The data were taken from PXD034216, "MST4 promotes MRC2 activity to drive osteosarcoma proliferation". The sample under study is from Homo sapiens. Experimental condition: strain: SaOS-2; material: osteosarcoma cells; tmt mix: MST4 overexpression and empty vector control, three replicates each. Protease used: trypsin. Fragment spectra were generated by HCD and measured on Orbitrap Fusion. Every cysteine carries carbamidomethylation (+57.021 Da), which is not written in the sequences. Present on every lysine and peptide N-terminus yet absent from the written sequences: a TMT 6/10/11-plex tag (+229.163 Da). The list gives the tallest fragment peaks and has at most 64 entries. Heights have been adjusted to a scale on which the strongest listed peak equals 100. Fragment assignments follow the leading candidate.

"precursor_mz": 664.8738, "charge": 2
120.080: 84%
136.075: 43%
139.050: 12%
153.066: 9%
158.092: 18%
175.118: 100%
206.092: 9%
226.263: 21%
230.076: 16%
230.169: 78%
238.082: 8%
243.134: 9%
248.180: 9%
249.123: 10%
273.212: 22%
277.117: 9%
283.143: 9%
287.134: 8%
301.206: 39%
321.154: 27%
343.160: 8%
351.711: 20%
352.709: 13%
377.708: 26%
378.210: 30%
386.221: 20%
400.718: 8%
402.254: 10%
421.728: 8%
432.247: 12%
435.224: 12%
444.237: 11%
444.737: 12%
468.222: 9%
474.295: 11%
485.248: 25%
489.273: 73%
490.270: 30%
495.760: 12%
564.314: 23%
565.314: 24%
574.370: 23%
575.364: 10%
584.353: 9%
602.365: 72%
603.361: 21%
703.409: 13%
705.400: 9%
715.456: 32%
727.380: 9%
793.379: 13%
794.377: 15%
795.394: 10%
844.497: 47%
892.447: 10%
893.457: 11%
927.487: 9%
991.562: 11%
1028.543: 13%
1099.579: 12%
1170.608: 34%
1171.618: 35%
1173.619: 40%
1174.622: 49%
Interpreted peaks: y1 +R = 175.118, y3 +FY = 485.248, y5 +LE = 727.380, y7 +SI = 927.487, y8 +T = 1028.543, b1 +A = 301.206, b2 +T = 402.254, b4 +SI = 602.365, b5 +L = 715.456, b6 +E = 844.497, b7 +F = 991.562, y1-NH3 = 158.092, y2-NH3 = 321.154, y3-NH3 = 468.222, b4-H2O = 584.353, a1 = 273.212, a4 = 574.370, internal LE = 243.134, internal EF-CO = 249.123, internal EF = 277.117, imm F = 120.080, imm Y = 136.075, tag ion = 230.169
Likeliest peptide: ATSILEFYR
Probability correct: 0.99
Alternatives: nothing close
Modified residues: only the fixed ones | Chemical formula: C59[13C]4H98N13[15N]O17 | Mass error: -0.6 ppm | Cleavages seen: 7 of 8 | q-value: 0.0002 | Protein: Large ribosomal subunit protein uL3m (MRPL3, P09001) | Location: 158-166 | Protein's organism: Homo sapiens | Measured neutral mass: 1327.733 Da | Stretches of unproven order: S3-I4